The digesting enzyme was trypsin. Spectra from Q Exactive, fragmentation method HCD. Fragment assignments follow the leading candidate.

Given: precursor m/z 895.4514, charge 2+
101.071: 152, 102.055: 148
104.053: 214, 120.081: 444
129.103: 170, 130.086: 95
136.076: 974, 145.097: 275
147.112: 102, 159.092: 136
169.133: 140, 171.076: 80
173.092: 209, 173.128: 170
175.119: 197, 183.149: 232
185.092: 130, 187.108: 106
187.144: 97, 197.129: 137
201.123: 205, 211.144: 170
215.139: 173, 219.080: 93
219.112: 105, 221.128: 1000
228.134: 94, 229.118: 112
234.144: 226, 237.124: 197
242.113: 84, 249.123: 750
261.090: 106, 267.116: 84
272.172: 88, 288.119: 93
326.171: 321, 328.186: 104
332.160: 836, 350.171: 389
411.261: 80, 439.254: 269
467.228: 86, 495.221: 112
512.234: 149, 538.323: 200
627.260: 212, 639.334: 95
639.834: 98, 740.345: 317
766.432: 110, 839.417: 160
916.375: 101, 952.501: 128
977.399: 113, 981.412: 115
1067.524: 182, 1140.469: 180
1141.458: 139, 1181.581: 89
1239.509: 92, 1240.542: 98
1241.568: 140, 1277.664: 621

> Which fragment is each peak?
| m/z | ion |
|---|---|
| 120.081 | immonium F |
| 129.103 | y1-H2O |
| 130.086 | y1-NH3 |
| 136.076 | immonium Y |
| 147.112 | y1 |
| 183.149 | internal-PL-CO |
| 201.123 | internal-LD-CO |
| 211.144 | internal-PL |
| 221.128 | a2 |
| 229.118 | internal-LD |
| 234.144 | y2 |
| 249.123 | b2 |
| 326.171 | internal-PLD |
| 328.186 | internal-DLV |
| 332.160 | b3-H2O |
| 350.171 | b3 |
| 439.254 | internal-PLDL |
| 495.221 | b4-H2O |
| 512.234 | y4 |
| 538.323 | internal-PLDLV |
| 627.260 | y5 |
| 639.334 | y11^2 |
| 639.834 | y11^2+i |
| 740.345 | y6 |
| 839.417 | y7 |
| 952.501 | y8 |
| 1067.524 | y9 |
| 1277.664 | y11 |

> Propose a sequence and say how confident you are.
- TFTYPLDLVLDYDSK (prob. 99%)

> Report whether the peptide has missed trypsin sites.
Count: 0.